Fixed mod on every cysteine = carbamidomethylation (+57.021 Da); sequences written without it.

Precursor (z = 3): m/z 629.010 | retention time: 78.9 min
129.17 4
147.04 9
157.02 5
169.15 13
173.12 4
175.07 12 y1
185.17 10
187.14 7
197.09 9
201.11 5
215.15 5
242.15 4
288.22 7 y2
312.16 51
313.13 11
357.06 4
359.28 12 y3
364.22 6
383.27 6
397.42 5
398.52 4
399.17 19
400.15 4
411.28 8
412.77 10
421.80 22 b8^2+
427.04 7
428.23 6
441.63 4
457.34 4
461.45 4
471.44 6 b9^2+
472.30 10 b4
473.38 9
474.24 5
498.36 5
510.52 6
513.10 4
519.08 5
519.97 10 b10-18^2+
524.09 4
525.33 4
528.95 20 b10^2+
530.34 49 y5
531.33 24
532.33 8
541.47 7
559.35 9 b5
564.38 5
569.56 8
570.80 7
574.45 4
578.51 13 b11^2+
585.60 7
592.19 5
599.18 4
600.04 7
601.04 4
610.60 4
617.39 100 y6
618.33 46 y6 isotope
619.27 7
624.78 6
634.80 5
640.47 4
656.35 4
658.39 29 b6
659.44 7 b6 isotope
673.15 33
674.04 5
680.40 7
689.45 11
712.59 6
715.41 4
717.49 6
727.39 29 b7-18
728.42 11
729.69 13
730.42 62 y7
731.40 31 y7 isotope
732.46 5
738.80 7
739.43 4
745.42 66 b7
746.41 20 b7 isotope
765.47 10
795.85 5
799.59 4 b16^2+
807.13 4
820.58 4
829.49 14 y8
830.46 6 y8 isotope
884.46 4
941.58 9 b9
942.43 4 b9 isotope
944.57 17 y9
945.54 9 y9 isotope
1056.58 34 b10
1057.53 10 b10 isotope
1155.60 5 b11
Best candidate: SRLDSVSPVDVLSGNALR (prob. 0.99)
Modified residues: none | Theoretical neutral mass: 1884.0065 Da | Matched intensity: 56% | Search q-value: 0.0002 | Observed mass: 1884.008 Da | Order not shown by the fragments: S1-D4, G14-N15

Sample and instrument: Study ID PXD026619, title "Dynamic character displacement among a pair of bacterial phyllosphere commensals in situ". The study covers Rhizobium sp. Leaf68 and Sphingomonas sp. Leaf257. Digest: trypsin. Tandem mass spectra were obtained on Orbitrap Fusion by means of HCD fragmentation. Expect fragment mass errors of up to 0.5 m/z.